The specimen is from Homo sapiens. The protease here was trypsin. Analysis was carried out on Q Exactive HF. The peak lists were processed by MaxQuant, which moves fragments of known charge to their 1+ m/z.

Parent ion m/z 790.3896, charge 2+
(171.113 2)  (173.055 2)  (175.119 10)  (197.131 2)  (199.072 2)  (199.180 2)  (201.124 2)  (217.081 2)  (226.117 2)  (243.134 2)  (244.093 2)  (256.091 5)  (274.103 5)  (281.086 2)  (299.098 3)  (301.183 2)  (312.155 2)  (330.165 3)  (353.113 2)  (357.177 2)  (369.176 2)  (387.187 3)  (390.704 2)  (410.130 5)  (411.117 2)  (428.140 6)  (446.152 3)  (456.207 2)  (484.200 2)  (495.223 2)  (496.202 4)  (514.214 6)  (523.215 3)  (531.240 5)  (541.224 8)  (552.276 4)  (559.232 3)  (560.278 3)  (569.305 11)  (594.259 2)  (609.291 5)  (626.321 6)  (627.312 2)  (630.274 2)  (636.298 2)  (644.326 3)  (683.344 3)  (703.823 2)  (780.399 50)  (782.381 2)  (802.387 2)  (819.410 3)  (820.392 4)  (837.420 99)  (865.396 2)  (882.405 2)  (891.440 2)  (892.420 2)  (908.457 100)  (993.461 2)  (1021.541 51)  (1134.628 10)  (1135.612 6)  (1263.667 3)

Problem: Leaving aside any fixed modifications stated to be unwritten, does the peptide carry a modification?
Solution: Nope.

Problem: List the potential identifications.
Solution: GDGSELLAGPGGPPAER, confident

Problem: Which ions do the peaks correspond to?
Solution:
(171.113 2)[n/a]  (173.055 2)[b2]  (175.119 10)[y1]  (197.131 2)[n/a]  (199.072 2)[internal SE-H2O]  (199.180 2)[n/a]  (201.124 2)[n/a]  (217.081 2)[internal SE]  (226.117 2)[internal AGP]  (243.134 2)[internal EL]  (244.093 2)[n/a]  (256.091 5)[internal GSE-H2O]  (274.103 5)[internal GSE]  (281.086 2)[n/a]  (299.098 3)[b4-H2O]  (301.183 2)[n/a]  (312.155 2)[internal SEL-H2O]  (330.165 3)[internal SEL]  (353.113 2)[n/a]  (357.177 2)[n/a]  (369.176 2)[n/a]  (387.187 3)[internal GSEL]  (390.704 2)[y8++]  (410.130 5)[n/a]  (411.117 2)[n/a]  (428.140 6)[b5-H2O]  (446.152 3)[b5]  (456.207 2)[n/a]  (484.200 2)[n/a]  (495.223 2)[n/a]  (496.202 4)[n/a]  (514.214 6)[n/a]  (523.215 3)[n/a]  (531.240 5)[a6]  (541.224 8)[b6-H2O]  (552.276 4)[y5-NH3]  (559.232 3)[b6]  (560.278 3)[n/a]  (569.305 11)[y5]  (594.259 2)[n/a]  (609.291 5)[n/a]  (626.321 6)[y6]  (627.312 2)[n/a]  (630.274 2)[n/a]  (636.298 2)[n/a]  (644.326 3)[n/a]  (683.344 3)[y7]  (703.823 2)[n/a]  (780.399 50)[y8]  (782.381 2)[n/a]  (802.387 2)[n/a]  (819.410 3)[y9-H2O]  (820.392 4)[y9-NH3]  (837.420 99)[y9]  (865.396 2)[n/a]  (882.405 2)[n/a]  (891.440 2)[n/a]  (892.420 2)[n/a]  (908.457 100)[y10]  (993.461 2)[b12-H2O]  (1021.541 51)[y11]  (1134.628 10)[y12]  (1135.612 6)[n/a]  (1263.667 3)[y13]

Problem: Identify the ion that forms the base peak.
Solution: Assignment for m/z 908.457: y10, i.e. the last 10 residues (AGPGGPPAER), charge 1+.

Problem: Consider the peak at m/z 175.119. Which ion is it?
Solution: The signal at m/z 175.119 corresponds to y1, namely the last residue (R), charge 1+.

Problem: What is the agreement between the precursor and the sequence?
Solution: Theoretical m/z = 790.3892, thus error = +0.5 ppm.